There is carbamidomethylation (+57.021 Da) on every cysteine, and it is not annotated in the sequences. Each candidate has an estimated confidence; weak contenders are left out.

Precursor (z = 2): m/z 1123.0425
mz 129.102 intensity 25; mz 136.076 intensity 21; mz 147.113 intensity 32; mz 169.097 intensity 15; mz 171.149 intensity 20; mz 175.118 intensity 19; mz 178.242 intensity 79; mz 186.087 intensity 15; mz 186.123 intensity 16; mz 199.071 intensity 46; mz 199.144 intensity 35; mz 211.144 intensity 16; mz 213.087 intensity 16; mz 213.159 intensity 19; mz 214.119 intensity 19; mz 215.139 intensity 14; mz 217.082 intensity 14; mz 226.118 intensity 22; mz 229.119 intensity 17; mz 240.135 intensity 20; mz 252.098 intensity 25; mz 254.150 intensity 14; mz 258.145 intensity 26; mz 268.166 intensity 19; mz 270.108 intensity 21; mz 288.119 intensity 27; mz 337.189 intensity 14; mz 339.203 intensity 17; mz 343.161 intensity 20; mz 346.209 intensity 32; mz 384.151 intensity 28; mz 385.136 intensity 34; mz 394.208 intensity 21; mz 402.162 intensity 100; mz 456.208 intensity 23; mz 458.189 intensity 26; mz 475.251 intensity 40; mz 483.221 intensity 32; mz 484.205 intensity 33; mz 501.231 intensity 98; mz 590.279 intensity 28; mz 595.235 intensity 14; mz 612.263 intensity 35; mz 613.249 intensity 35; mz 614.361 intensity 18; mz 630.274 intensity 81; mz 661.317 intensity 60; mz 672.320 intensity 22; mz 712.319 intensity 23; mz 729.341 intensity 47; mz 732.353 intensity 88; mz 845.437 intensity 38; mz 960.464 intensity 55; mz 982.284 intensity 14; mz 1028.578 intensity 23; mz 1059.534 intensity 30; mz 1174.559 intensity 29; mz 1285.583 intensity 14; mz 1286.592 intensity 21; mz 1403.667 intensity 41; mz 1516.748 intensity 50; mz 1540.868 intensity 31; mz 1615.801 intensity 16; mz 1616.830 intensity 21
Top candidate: no confident match

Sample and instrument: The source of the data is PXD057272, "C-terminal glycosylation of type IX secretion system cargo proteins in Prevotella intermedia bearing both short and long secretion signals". The sample is from Prevotella intermedia ATCC 25611 = DSM 20706. Conditions of this sample: strain: ATCC 25611; medium: brain-heart infusion and tryptic soy broth with hemin, vitamin K and cysteine; time: 24 h growth. Protein cleavage by trypsin. The experiment used Orbitrap Fusion Lumos as its mass spectrometer.